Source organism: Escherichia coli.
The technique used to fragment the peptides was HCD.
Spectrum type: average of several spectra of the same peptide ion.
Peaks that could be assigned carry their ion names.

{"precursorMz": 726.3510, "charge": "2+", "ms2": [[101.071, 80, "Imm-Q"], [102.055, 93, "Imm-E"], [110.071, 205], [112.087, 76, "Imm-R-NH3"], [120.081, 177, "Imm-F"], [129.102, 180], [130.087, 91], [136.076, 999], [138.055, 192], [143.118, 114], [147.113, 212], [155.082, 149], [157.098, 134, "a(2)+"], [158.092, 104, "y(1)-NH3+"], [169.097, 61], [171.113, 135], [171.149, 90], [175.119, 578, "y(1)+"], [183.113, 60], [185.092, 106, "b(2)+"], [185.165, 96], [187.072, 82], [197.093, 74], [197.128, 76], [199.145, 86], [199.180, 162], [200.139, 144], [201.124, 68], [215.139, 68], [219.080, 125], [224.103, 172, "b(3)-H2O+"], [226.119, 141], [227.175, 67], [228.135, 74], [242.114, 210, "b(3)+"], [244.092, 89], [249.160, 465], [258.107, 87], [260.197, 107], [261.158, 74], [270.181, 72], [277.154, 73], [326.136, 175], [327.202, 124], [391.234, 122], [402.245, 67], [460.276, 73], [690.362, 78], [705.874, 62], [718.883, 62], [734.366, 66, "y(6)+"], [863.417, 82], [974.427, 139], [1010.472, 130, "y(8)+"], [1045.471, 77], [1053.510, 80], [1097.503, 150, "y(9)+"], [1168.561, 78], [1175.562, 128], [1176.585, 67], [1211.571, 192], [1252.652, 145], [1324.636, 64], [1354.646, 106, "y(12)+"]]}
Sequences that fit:
- PSGLSFEQAMQTR, probability 0.99
Modified residues: none | Chemical formula: C61H98N18O21S | Share of listed intensity explained: 25% | Bonds covered: 7 of 12 | Order taken from the database: F6-E7, Q8-T12